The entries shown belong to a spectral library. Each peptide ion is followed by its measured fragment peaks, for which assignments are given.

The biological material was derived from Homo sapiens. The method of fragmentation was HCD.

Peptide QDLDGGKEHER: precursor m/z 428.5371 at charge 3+
129.102 21
175.119 14 y1
181.061 7
186.124 4 int GK
198.088 5
199.071 4
201.123 9 int DL-CO
221.115 5 y3 2+
226.082 9 b2-H2O
227.066 7 b2-NH3
229.118 6 int DL
244.093 5 b2
276.630 5 y4-H2O 2+
304.162 10 y2
312.155 5
340.151 6 b3-NH3
347.509 5 y9 3+
349.683 6 y5 2+
359.028 34
378.193 11 y6 2+
397.699 5 y7-H2O 2+
406.704 100 y7 2+
409.172 5
416.530 6
416.860 12
422.534 85 p-H2O 3+
422.866 90 p-NH3 3+
441.220 29 y3
454.193 12 b4-H2O
455.214 16 y8-H2O 2+
455.710 11
464.217 82 y8 2+
511.756 5 y9-H2O 2+
520.760 25 y9 2+
552.254 4 y4-H2O
568.237 8 b6-H2O
570.263 35 y4
578.273 15 y10 2+
633.789 8
812.401 6 y7
Assignment confidence: 99%

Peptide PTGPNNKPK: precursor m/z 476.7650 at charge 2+
110.072 17
129.103 30 y1-H2O
130.086 4 y1-NH3
136.076 9
147.113 9 y1
167.056 4
171.113 51 a2
175.119 8
199.108 35 b2
225.043 8
226.156 10 y2-H2O
229.119 4
238.119 13 b3-H2O
239.095 14
244.166 35 y2
288.203 4
299.062 10
301.141 10
349.205 8 y6 2+
369.123 8
377.715 21 y7 2+
380.858 4
383.167 4 int GPNN
424.226 8
428.240 23 y8 2+
433.229 9
454.243 9 int PNNK
454.976 12
467.761 23 p-H2O 2+
468.256 21 p-NH3 2+
495.834 11
511.264 19
612.310 10
697.402 25 y6
709.368 13 b7
737.395 11 y7-NH3
754.422 100 y7
838.443 8 y8-NH3
855.469 71 y8
865.457 12
Assignment confidence: 99%

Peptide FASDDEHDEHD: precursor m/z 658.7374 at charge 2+
110.072 20 Imm-H
120.081 100 Imm-F
191.118 71 a2
203.066 3 int SD
219.113 39 b2
249.099 6 int EH-H2O
253.093 6 y2-H2O
267.109 6 int EH
271.104 13 y2
306.145 5 b3
318.094 4 int SDD
382.136 21 y3-H2O
400.146 11 y3
448.654 8 y7 2+
469.168 7
483.165 5
497.161 5 y4-H2O
506.167 8 y8 2+
515.173 12 y4
540.679 11 y9-H2O 2+
549.684 43 y9 2+
576.196 8 y10-H2O 2+
578.219 6
585.202 25 y10 2+
592.218 6 b10 2+
649.732 12 p-H2O 2+
652.232 17 y5
699.219 9
763.265 5 y6-H2O
781.276 8 y6
828.266 11
896.302 12 y7
899.305 4
917.327 5 b8
965.324 6
1011.326 11 y8
1046.366 4 b9
1080.349 6 y9-H2O
1098.362 35 y9
1169.394 7 y10
Assignment confidence: 99%

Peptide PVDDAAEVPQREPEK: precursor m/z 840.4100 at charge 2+
167.730 4
169.133 12 a2
177.791 4
185.165 8
192.400 6
192.616 4
197.129 5 b2
199.108 8 int EP-CO
212.144 4
227.103 12 int EP
243.305 5
312.154 7 b3
342.127 9
343.193 5
373.206 12 y3
417.599 6
427.182 32 b4
498.219 9 b5
586.320 23
670.304 7 a7
698.299 31 b7
700.355 9
724.848 8
733.348 64 y13-H2O 2+
742.865 9
755.369 9
797.373 13 b8
822.406 7
883.460 100 y7
982.533 29 y8
1067.560 9
1111.573 23 y9
1182.622 11 y10
1239.600 12
1253.657 9 y11
1466.646 11
1483.720 11 y13
1533.739 8 b14
Assignment confidence: 90%